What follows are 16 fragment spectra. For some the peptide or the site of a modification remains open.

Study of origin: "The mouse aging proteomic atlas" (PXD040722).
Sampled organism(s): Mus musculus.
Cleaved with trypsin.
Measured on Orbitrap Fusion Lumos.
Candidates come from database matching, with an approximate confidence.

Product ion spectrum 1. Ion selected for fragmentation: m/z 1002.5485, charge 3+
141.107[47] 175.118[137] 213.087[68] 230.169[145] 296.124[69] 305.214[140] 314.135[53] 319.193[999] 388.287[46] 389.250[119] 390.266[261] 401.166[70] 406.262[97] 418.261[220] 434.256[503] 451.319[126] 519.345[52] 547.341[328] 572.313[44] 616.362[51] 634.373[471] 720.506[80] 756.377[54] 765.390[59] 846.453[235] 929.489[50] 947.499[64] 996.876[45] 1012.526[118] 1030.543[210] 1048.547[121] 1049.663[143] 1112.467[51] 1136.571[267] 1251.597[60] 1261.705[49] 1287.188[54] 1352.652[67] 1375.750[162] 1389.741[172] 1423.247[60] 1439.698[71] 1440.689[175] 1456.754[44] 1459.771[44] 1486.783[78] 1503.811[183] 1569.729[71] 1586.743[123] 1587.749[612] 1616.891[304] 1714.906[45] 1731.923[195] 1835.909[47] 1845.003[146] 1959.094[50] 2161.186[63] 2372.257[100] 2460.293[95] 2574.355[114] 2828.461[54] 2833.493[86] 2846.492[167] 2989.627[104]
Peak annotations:
ion	m/z
y1 +K(tmtpro)	451.319
y3 +LR	720.506
y6 +ISE	1049.663
y8 +N(-nh3)D	1261.705
y9 +N	1375.750
y10 +Q	1503.811
y11 +L	1616.891
y12 +D	1731.923
y13 +L	1845.003
y18	2372.257
b1 +(tmtpro)-E	434.256
b2 +I	547.341
b3 +S	634.373
b5 +PD	846.453
b6 +T	947.499
b7 +T	1048.547
b10 +LLD	1389.741
y10-NH3	1486.783
y12-NH3	1714.906
b3-H2O	616.362
b6-H2O	929.489
b7-H2O	1030.543
a1	406.262
a2	519.345
p-NH3(3+)	996.876
internal-PD	213.087
internal-PDT-H2O	296.124
internal-PDT	314.135
internal-SPDT	401.166
tag ion	305.214
Proposed sequence: (tmtpro)-EISPDTTLLDLQNN(-nh3)DISELRK(tmtpro)
Est. probability: 0.50
Alternative assignments: (tmtpro)-EISPDTTLLDLQN(-nh3)NDISELRK(tmtpro), probability 0.20

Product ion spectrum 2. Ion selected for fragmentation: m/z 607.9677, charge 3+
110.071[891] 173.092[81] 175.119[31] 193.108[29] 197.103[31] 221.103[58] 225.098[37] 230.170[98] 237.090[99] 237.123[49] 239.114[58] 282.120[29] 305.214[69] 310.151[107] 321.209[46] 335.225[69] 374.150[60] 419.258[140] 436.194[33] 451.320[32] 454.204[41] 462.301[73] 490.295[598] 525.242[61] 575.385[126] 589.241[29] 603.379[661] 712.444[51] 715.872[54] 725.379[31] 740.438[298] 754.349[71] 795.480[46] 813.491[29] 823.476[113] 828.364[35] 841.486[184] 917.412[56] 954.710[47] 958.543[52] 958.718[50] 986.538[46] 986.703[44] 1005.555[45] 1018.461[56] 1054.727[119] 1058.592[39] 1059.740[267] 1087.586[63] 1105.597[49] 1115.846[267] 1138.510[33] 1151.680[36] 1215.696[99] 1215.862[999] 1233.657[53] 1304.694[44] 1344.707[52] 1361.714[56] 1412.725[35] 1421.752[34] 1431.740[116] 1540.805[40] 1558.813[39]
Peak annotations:
ion	m/z
y2 +M(ox)A	237.090
y3 +H	374.150
y6 +AGS	589.241
b1 +(tmtpro)-N	419.258
b2 +A	490.295
b3 +I	603.379
b4 +H	740.438
b5 +T	841.486
b7 +YT	1105.597
b8 +Q	1233.657
b9 +A	1304.694
b10 +G	1361.714
y2-CH4SO	173.092
y3-CH4SO	310.151
y5-CH4SO	454.204
y6-CH4SO	525.242
y8-CH4SO	754.349
y9-CH4SO	917.412
y10-CH4SO	1018.461
b5-H2O	823.476
b6-H2O	986.538
b7-H2O	1087.586
b11-H2O(2+)	715.872
a2	462.301
a3	575.385
a4	712.444
a5	813.491
internal-SH-CO	197.103
internal-HT-H2O	221.103
internal-SH	225.098
internal-HT	239.114
internal-GSH	282.120
immonium H	110.071
tag ion	305.214
Proposed sequence: (tmtpro)-NAIHTYTQAGSHM(ox)A
Est. probability: 0.98
Alternative assignments: none close
Intensity explained: 61% | Cleavages seen: 11 of 13 | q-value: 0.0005 | Taxon: Mus musculus | Stretches of unproven order: Y6-T7, M13-A14

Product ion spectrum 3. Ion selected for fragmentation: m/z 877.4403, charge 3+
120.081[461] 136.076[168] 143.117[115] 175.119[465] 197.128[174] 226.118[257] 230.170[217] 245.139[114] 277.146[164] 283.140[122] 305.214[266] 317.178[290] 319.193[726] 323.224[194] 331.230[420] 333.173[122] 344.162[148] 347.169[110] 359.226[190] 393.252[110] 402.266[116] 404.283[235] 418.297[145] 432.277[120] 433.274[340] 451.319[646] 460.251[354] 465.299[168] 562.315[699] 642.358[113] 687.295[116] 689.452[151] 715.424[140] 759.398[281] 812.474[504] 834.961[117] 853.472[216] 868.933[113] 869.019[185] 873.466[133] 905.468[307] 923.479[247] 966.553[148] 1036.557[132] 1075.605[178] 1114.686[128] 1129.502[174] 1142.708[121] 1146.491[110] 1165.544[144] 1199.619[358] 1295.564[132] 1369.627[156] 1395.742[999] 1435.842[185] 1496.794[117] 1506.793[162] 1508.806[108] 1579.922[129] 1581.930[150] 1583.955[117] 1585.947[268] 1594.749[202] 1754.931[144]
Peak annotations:
ion	m/z
y1 +R	175.119
y3 +GD	347.169
y4 +L	460.251
y7 +ALD	759.398
y10 +TW(kyn)D	1165.544
y12 +GF	1369.627
y14 +PQ	1594.749
b1 +(tmtpro)-Q	433.274
b2 +E	562.315
b5 +PYT	923.479
b6 +L	1036.557
b5-H2O	905.468
internal-PQG	283.140
immonium F	120.081
immonium Y	136.076
tag ion	305.214
Proposed sequence: (tmtpro)-QEPYTLPQGFTW(kyn)DALDLGDR
Est. probability: 0.85
Alternative assignments: none close
Intensity explained: 30% | Cleavages seen: 10 of 19 | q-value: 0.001 | Taxon: Mus musculus | Stretches of unproven order: P3-T5, P7-Q8, G9-F10, T11-D13, A14-D16, G18-D19

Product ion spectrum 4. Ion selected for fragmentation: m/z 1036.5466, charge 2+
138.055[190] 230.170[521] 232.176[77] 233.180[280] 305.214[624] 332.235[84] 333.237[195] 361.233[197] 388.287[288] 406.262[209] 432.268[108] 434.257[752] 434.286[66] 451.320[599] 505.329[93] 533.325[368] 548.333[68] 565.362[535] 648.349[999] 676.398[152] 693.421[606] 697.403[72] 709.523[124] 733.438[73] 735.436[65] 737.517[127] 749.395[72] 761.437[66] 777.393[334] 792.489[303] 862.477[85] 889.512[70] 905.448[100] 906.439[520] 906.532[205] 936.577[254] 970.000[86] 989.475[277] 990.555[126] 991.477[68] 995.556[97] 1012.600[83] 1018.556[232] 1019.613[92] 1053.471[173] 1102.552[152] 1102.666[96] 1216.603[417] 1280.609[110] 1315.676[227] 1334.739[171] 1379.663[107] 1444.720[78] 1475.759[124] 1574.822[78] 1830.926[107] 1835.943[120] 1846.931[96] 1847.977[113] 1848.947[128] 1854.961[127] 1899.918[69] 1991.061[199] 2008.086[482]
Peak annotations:
ion	m/z
y1 +K(tmtpro)	451.320
y2 +N	565.362
y3 +Q	693.421
y4 +V	792.489
y5 +N	906.532
y6 +L	1019.613
b1 +(tmtpro)-E	434.257
b2 +V	533.325
b3 +D	648.349
b4 +E	777.393
b5 +Q(deam)	906.439
b6 +M(ox)	1053.471
b8 +LN	1280.609
b9 +V	1379.663
y2-NH3	548.333
y3-NH3	676.398
y5-NH3	889.512
y10-CH4SO	1475.759
b6-CH4SO	989.475
b7-CH4SO	1102.552
b8-CH4SO	1216.603
b9-CH4SO	1315.676
a1	406.262
a2	505.329
a4	749.395
tag ion	305.214
Proposed sequence: (tmtpro)-EVDEQ(deam)M(ox)LNVQNK(tmtpro)
Est. probability: 0.99
Alternative assignments: none close
Intensity explained: 60% | Cleavages seen: 11 of 11 | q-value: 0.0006 | Stretches of unproven order: none

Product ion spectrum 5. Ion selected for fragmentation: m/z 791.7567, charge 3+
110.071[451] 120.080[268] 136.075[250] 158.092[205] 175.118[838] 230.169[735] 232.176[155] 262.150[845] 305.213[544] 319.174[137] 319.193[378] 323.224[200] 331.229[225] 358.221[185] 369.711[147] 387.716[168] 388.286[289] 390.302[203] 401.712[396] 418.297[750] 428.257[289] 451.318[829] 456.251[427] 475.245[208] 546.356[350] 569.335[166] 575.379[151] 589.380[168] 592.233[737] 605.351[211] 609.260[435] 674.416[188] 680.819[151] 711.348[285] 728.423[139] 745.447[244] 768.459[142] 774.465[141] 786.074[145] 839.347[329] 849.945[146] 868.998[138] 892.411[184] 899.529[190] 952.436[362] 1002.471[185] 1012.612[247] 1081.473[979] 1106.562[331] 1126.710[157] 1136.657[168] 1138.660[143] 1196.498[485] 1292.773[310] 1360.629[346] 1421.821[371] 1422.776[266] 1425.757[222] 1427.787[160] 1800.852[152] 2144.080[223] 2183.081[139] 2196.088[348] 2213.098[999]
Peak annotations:
ion	m/z
y1 +R	175.118
y2 +S	262.150
y4 +W(diox)E	609.260
y6 +TE	839.347
y7 +I	952.436
y8 +E	1081.473
y9 +D	1196.498
b1 +(tmtpro)-L	418.297
b2 +Q	546.356
b3 +Q	674.416
b4 +A	745.447
b5(2+) +K(tmtpro)	589.380
b6 +D	1292.773
b7 +E	1421.821
y1-NH3	158.092
y4-NH3	592.233
b4-NH3	728.423
a1	390.302
p-NH3(3+)	786.074
tag ion	305.213
Proposed sequence: (tmtpro)-LQQAK(tmtpro)DEITEW(diox)ESR
Est. probability: 0.90
Alternative assignments: none close
Intensity explained: 42% | Cleavages seen: 11 of 13 | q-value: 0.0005 | Taxon: Mus musculus | Stretches of unproven order: T9-E10, W11-E12

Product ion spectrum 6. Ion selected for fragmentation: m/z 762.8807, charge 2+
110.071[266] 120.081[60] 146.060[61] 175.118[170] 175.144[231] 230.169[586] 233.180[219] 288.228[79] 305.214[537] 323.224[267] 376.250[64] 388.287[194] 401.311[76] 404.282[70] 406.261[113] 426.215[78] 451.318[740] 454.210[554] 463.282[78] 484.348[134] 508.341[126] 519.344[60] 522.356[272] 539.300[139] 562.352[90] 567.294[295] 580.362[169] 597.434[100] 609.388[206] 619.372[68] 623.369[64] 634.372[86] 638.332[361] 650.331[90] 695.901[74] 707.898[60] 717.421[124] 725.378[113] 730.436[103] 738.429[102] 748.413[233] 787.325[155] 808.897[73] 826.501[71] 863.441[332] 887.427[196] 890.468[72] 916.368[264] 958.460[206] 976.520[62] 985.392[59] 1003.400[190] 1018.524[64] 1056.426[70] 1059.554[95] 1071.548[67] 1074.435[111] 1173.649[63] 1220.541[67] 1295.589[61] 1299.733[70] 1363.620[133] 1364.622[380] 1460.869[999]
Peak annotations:
ion	m/z
y1 +K[+304.2071]	451.318
y2 +A	522.356
y3 +S	609.388
y4 +E	738.429
y5 +C[+45.9877]	887.427
y6 +A	958.460
y7 +I	1071.548
b1 +[+304.2071]-C[+45.9877]	454.210
b2 +I	567.294
b3 +A	638.332
b4 +C[+45.9877]	787.325
b5 +E	916.368
b6 +S	1003.400
b7 +A	1074.435
b6-H2O	985.392
b7-H2O	1056.426
a1	426.215
a2	539.300
tag ion	305.214
Proposed sequence: [+304.2071]-C[+45.9877]IAC[+45.9877]ESAK[+304.2071]
Est. probability: 0.90
Alternative assignments: none close
Taxon: Mus musculus

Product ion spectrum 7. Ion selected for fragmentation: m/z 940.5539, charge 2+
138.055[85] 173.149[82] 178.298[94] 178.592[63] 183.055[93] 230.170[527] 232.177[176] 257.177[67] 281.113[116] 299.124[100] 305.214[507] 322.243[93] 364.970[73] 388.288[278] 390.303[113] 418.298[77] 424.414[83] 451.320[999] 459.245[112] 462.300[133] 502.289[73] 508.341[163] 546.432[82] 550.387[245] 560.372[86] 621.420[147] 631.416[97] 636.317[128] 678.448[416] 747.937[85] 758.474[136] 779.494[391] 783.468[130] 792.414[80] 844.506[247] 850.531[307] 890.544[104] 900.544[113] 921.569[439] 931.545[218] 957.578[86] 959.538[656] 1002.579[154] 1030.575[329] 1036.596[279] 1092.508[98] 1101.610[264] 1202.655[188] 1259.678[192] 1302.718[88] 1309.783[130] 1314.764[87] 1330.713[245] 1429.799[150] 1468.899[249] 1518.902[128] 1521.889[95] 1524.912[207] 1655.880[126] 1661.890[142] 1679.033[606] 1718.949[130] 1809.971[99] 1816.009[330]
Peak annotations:
ion	m/z
y1 +K(tmtpro)	451.320
y2 +V	550.387
y3 +A	621.420
y4 +G	678.448
y5 +T	779.494
y6 +A	850.531
y7 +A	921.569
y8 +D	1036.596
b4	844.506
b5 +D	959.538
b6 +A	1030.575
b7 +A	1101.610
b8 +T	1202.655
b9 +G	1259.678
b10 +A	1330.713
a6	1002.579
a10	1302.718
p-H2O(2+)	931.545
tag ion	305.214
Proposed sequence: (tmtpro)-TPIK(succ)DAATGAVK(tmtpro)
Est. probability: 0.90
Alternative assignments: none close
Intensity explained: 50% | Cleavages seen: 8 of 11 | Taxon: Mus musculus | Stretches of unproven order: T1-K4

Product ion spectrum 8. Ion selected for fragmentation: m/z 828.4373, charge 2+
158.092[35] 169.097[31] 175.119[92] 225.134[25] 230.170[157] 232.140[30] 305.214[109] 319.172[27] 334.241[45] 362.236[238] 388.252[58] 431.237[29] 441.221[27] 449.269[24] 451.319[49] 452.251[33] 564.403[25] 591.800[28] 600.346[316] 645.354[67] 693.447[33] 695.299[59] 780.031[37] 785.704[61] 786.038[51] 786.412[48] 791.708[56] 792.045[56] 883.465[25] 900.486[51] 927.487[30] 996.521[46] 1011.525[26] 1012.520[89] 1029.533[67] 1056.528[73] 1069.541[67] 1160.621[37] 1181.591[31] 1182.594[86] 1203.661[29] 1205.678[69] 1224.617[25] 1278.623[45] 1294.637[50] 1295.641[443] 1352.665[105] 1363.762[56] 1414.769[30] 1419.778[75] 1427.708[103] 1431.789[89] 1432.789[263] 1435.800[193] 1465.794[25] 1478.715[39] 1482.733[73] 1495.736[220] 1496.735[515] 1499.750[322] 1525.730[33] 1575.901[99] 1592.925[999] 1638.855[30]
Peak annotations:
ion	m/z
y1 +R	175.119
y2 +G	232.140
y3 +S	319.172
y6 +PAL	600.346
y8 +GE	786.412
y10 +PQ	1011.525
y12 +P(ox)G	1181.591
y13 +P(ox)	1294.637
b1 +(tmtpro)-G	362.236
b4 +P(ox)P(ox)G	645.354
b7 +PQG	927.487
b8 +E	1056.528
b10 +PA	1224.617
y1-NH3	158.092
a1	334.241
tag ion	305.214
Proposed sequence: (tmtpro)-GP(ox)P(ox)GPQGEPALSGR
Est. probability: 0.75
Alternative assignments: none close

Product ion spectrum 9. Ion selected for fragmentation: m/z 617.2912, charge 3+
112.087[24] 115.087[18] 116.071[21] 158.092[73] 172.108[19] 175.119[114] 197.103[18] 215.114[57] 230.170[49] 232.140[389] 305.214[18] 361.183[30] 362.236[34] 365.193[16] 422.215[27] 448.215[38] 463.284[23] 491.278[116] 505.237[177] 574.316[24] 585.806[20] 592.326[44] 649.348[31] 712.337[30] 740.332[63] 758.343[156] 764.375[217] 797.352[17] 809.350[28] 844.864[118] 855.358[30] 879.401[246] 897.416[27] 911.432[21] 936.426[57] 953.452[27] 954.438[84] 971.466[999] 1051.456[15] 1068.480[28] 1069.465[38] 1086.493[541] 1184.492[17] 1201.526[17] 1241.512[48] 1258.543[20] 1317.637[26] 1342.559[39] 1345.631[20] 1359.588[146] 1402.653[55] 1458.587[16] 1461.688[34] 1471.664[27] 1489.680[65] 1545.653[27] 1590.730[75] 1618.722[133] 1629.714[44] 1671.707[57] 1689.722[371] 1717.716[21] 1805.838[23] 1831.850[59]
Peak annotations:
ion	m/z
y1 +R	175.119
y2 +G	232.140
y3 +E	361.183
y4 +S	448.215
y5 +G	505.237
y8 +D(-h2o)GV	758.343
y10 +GR	971.466
y11 +D	1086.493
y12 +D	1201.526
y13 +G	1258.543
y14 +T	1359.588
b1 +(tmtpro)-G	362.236
b2 +E	491.278
b3 +T	592.326
b4 +G	649.348
b5 +D	764.375
b6 +D	879.401
b7 +G	936.426
b11	1345.631
b12 +G	1402.653
b13 +S	1489.680
b14 +E	1618.722
y1-NH3	158.092
y2-NH3	215.114
y8-H2O	740.332
y9-NH3	897.416
y10-H2O	953.452
y10-NH3	954.438
y11-H2O	1068.480
y11-NH3	1069.465
y12-NH3	1184.492
y13-NH3	1241.512
y14-NH3	1342.559
b3-H2O	574.316
b13-H2O	1471.664
a2	463.284
a11	1317.637
a13	1461.688
a14	1590.730
immonium R-NH3	112.087
tag ion	305.214
Proposed sequence: (tmtpro)-GETGDDGRD(-h2o)GVGSEGR
Est. probability: 0.85
Alternative assignments: none close
Intensity explained: 80% | Cleavages seen: 13 of 15 | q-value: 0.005 | Taxon: Mus musculus | Stretches of unproven order: D9-V11

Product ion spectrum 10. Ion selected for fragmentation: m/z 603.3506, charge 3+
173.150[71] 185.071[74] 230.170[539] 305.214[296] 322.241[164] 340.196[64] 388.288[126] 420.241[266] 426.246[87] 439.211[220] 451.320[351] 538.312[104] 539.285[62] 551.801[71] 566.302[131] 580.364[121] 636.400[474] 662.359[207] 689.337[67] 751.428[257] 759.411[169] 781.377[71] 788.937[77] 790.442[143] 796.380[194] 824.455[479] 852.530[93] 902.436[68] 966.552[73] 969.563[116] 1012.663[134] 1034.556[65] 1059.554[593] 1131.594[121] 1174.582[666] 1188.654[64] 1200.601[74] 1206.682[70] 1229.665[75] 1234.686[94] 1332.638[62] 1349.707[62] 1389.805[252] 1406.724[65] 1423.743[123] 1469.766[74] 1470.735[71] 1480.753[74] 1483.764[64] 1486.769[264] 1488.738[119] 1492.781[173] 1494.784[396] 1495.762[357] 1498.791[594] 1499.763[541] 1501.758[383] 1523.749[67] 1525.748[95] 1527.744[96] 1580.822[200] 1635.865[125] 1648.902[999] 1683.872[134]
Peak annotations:
ion	m/z
y1 +K(tmtpro)	451.320
y2 +E	580.364
y3 +K(tmtpro)	1012.663
b1 +(tmtpro)-D	420.241
b4 +AW(kyn)D	796.380
tag ion	305.214
Proposed sequence: (tmtpro)-DAW(kyn)DK(tmtpro)EK(tmtpro)
Est. probability: 0.40
Alternative assignments: none close

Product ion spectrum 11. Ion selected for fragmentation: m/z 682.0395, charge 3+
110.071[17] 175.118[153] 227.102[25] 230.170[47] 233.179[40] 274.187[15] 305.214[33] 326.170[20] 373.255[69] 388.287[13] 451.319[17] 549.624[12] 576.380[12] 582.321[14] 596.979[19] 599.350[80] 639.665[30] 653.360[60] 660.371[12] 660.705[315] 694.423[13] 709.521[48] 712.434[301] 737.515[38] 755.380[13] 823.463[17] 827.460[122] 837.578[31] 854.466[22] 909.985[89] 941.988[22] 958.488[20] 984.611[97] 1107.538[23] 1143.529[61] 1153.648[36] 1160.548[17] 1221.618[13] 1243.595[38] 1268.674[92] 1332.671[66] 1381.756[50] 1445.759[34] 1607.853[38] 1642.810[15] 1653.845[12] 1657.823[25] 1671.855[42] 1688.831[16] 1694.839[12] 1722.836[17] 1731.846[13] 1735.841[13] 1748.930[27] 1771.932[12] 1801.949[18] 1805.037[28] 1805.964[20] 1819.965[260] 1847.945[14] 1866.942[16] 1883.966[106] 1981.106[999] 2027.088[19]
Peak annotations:
ion	m/z
y1 +R	175.118
y2 +V	274.187
y3 +V	373.255
y5 +PE	599.350
y6 +L	712.434
y7 +D	827.460
y9 +W(diox)D	1160.548
b1 +(tmtpro)-K(tmtpro)	737.515
b5	1332.671
b6 +L	1445.759
b8 +PE	1671.855
y5-NH3	582.321
y6-H2O	694.423
y9-NH3	1143.529
y10-CH4SO	1243.595
b4-CH4SO	1153.648
b5-CH4SO	1268.674
b6-CH4SO	1381.756
b8-CH4SO	1607.853
b8-H2O	1653.845
a1	709.521
p-CH4SO(3+)	660.705
internal-DLP	326.170
tag ion	305.214
Proposed sequence: (tmtpro)-K(tmtpro)M(ox)W(diox)DDLPEVVR
Est. probability: 0.90
Alternative assignments: none close
Intensity explained: 43% | Cleavages seen: 8 of 10 | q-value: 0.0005 | Taxon: Mus musculus | Stretches of unproven order: W3-D4, P7-E8

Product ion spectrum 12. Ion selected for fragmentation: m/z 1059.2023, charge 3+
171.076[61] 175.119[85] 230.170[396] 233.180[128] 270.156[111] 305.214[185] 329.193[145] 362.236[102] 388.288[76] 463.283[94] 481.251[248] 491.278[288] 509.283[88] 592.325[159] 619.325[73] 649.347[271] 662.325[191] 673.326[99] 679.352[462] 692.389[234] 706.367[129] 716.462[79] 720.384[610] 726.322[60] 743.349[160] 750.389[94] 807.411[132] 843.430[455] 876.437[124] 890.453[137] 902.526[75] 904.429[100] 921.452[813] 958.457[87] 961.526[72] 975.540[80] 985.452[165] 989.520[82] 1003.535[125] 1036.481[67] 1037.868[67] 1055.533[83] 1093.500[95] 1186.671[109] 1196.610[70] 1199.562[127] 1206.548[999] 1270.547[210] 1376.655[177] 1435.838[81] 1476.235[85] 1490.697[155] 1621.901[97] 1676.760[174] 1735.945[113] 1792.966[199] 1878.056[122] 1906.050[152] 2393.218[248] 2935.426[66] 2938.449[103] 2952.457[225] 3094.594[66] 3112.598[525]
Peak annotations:
ion	m/z
y1 +R	175.119
y3 +GP	329.193
y7	743.349
y10 +NGA	985.452
y13 +P(ox)GD	1270.547
b1 +(tmtpro)-G	362.236
b2 +E	491.278
b3 +T	592.325
b4 +G	649.347
b5 +A	720.384
b7 +P(ox)G	890.453
b8 +L	1003.535
b9 +K(tmtpro)	1435.838
b11 +GE	1621.901
b12 +N	1735.945
b13 +G	1792.966
b14 +L	1906.050
y5-CH4SO	509.283
y7-CH4SO	679.352
y7-NH3	726.322
y8-CH4SO	750.389
y9-CH4SO	807.411
y10-CH4SO	921.452
y11-CH4SO	1036.481
y12-CH4SO	1093.500
y13-CH4SO	1206.548
y15-CH4SO	1376.655
y16-CH4SO	1490.697
y18-CH4SO	1676.760
a2	463.283
a5	692.389
a8	975.540
a14	1878.056
p-CH4SO(3+)	1037.868
internal-P(ox)GLK(tmtpro)	716.462
internal-P(ox)GLK(tmtpro)GE	902.526
tag ion	305.214
Proposed sequence: (tmtpro)-GETGAP(ox)GLK(tmtpro)GENGLP(ox)GDNGAP(ox)GPM(ox)GPR
Est. probability: 0.55
Alternative assignments: (tmtpro)-GETGAP(ox)GLK(tmtpro)GENGLP(ox)GDNGAP(ox)GP(ox)MGPR, probability 0.10

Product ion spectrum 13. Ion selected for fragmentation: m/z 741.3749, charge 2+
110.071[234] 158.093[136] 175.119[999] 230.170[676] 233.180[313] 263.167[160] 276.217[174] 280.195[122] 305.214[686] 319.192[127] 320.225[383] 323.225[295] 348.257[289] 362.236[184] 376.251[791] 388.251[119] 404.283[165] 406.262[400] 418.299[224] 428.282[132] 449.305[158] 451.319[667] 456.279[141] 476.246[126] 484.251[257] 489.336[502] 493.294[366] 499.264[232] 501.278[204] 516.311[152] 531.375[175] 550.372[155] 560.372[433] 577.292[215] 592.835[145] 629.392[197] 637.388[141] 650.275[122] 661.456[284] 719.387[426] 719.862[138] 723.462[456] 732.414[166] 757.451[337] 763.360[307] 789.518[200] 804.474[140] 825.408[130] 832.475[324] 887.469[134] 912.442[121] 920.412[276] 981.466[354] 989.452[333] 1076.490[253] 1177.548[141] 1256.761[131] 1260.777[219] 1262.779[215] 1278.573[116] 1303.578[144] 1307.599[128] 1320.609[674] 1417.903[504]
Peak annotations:
ion	m/z
y1 +R	175.119
y4 +PTQ	501.278
y5 +C[+45.9877]	650.275
y6 +L	763.360
y8 +PE	989.452
y9 +S	1076.490
b1 +[+304.2071]-T	406.262
b2 +S	493.294
b4 +PE	719.387
b5 +L	832.475
b6 +C[+45.9877]	981.466
y1-NH3	158.093
y4-NH3	484.251
a5	804.474
tag ion	305.214
Proposed sequence: [+304.2071]-TSPELC[+45.9877]PTQR
Est. probability: 0.85
Alternative assignments: none close
Taxon: Mus musculus

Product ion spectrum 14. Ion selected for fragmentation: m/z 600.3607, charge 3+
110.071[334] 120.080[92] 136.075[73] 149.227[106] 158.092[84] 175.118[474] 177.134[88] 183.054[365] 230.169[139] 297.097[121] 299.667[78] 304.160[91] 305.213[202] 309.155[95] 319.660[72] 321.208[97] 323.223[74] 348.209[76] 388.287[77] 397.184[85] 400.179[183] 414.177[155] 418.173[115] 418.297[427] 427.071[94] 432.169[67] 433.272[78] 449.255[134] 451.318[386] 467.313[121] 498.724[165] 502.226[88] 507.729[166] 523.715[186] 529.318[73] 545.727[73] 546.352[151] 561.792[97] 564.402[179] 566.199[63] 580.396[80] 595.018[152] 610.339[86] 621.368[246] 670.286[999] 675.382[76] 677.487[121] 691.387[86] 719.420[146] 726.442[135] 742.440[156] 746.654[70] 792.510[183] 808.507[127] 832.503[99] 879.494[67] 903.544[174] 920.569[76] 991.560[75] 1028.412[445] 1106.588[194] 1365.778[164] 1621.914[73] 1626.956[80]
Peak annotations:
ion	m/z
y1 +K(tmtpro)	451.318
y2 +L	564.402
y3 +L	677.487
y4 +D	792.510
y5 +Q	920.569
y6(2+) +H	529.318
y9(2+) +P(ox)PN	691.387
b1 +(tmtpro)-L	418.297
b4 +P(ox)PN	742.440
b5 +H	879.494
b7(2+) +QD	561.792
y5-NH3	903.544
immonium H	110.071
tag ion	305.213
Proposed sequence: (tmtpro)-LP(ox)PNHQDLLK(tmtpro)
Est. probability: 0.35
Alternative assignments: (tmtpro)-LPP(ox)NHQDLLK(tmtpro), probability 0.35

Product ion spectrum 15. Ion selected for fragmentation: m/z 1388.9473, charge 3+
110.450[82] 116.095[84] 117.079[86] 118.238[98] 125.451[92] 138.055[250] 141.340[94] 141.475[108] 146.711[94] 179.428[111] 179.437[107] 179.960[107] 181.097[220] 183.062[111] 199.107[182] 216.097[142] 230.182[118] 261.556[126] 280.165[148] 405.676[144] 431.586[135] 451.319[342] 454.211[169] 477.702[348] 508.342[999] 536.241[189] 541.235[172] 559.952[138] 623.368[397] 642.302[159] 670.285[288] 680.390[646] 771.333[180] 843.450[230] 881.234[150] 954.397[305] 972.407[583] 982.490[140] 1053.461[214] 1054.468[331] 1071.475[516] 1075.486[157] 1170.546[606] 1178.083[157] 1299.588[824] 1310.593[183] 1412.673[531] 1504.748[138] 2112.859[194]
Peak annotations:
ion	m/z
y1 +K[+304.2071]	451.319
y2 +G	508.342
y3 +N[+0.9840]	623.368
y4 +G	680.390
y5 +Y	843.450
b1 +[+304.2071]-C[+45.9877]	454.211
b3 +SE	670.285
b4 +T	771.333
b7 +GGS	972.407
b8 +V	1071.475
b9 +V	1170.546
b10 +E	1299.588
b11 +L	1412.673
y7-CH4SO	1075.486
b7-H2O	954.397
b8-H2O	1053.461
internal-PT-H2O	181.097
internal-PT	199.107
internal-SQ	216.097
Proposed sequence: [+304.2071]-C[+45.9877]SETGGSVVELPTVSQEPSGPSDSETDC[+45.9877]M[+15.9949]YGN[+0.9840]GK[+304.2071]
Est. probability: 0.50
Alternative assignments: [+304.2071]-C[+45.9877]SETGGSVVELP[+15.9949]TVSQEPSGPSDSETDC[+45.9877]MYGN[+0.9840]GK[+304.2071], probability 0.15; [+304.2071]-C[+45.9877]SETGGSVVELPTVSQEP[+15.9949]SGPSDSETDC[+45.9877]MYGN[+0.9840]GK[+304.2071], probability 0.15; [+304.2071]-C[+45.9877]SETGGSVVELPTVSQEPSGP[+15.9949]SDSETDC[+45.9877]MYGN[+0.9840]GK[+304.2071], probability 0.15
Taxon: Mus musculus

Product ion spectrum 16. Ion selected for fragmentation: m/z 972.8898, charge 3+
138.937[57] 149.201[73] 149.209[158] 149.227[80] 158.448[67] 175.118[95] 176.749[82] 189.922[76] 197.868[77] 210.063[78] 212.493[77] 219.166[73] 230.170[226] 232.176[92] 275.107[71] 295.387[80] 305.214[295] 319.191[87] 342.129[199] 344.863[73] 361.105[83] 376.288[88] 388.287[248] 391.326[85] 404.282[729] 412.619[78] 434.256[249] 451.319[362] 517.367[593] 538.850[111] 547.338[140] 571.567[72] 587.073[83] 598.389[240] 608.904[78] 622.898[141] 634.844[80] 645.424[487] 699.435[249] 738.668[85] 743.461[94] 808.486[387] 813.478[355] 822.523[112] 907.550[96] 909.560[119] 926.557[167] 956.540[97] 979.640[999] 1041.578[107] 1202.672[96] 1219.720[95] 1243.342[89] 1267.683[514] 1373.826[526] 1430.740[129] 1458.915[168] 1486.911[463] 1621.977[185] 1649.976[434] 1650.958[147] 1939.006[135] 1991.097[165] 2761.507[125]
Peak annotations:
ion	m/z
y1 +K(tmtpro)	451.319
y2 +F	598.389
y3 +T	699.435
y4 +N	813.478
y5 +I	926.557
y8 +PED	1267.683
y9 +Y	1430.740
b1 +(tmtpro)-Q(deam)	434.256
b2 +L	547.338
b3 +K(tmtpro)	979.640
b4(2+) +P	538.850
b6(2+) +PA	622.898
b7 +E	1373.826
b8 +L	1486.911
b9 +Y	1649.976
b12 +PED	1991.097
a8	1458.915
a9	1621.977
internal-PED	342.129
tag ion	305.214
Proposed sequence: (tmtpro)-Q(deam)LK(tmtpro)PPAELYPEDINTFK(tmtpro)
Est. probability: 0.99
Alternative assignments: none close
Intensity explained: 50% | Cleavages seen: 13 of 16 | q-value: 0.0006 | Taxon: Mus musculus | Stretches of unproven order: P5-A6, P10-D12